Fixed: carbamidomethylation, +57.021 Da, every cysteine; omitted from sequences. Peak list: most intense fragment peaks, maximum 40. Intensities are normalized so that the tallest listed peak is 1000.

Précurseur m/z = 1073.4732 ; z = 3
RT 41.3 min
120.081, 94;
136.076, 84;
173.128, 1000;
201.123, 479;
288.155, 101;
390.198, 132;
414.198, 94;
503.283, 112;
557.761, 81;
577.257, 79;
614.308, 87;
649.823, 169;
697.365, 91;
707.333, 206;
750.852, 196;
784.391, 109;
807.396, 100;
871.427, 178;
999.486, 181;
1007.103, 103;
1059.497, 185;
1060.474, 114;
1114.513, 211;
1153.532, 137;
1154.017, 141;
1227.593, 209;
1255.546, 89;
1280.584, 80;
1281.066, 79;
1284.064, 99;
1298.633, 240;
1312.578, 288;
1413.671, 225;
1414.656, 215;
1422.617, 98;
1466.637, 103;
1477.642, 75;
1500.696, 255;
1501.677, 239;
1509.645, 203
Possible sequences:
1) TVSSGYGGGM[+15.9949]GMGGGGFELSN[+0.9840]ALDQSSGHLNEK, 80%
2) TVSSGYGGGMGM[+15.9949]GGGGFELSN[+0.9840]ALDQSSGHLNEK, 15%
The fragments leave the site open.
Measured neutral mass: 3217.398 Da
Fragment ions (first sequence): 173.128 is a2; 201.123 is b2; 1312.578 is y27^2+; 1500.696 is y14; 1298.633 is y12; 1413.671 is y13; 1114.513 is y10; 1227.593 is y11; 707.333 is y13^2+; 1509.645 is y31^2+; 750.852 is y14^2+; 1059.497 is y21^2+; 999.486 is y9; 871.427 is y8; 649.823 is y12^2+; 1153.532 is y23^2+; 390.198 is y3; 503.283 is y4; 784.391 is y7; 288.155 is b3; 807.396 is y15^2+; 1284.064 is y26^2+; 1422.617 is y29^2+; 120.081 is imm(F); 414.198 is b5-H2O; 697.365 is y6; 1255.546 is y25^2+; 614.308 is y11^2+; 136.076 is imm(Y); 557.761 is y10^2+; 577.257 is b6-H2O; 1477.642 is y31-CH4SO^2+

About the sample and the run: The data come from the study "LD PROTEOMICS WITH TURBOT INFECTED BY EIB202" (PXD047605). In terms of species, the sample is from Scophthalmus maximus. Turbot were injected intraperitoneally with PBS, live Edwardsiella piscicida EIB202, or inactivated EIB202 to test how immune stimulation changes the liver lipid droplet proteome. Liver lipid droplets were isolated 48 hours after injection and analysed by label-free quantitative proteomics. Sample conditions: material: liver lipid droplets; time: 48 hours post-injection; treatment: PBS injection (control). Enzymatic digestion was performed using trypsin. Mass spectrometer Q Exactive HF, fragmentation HCD.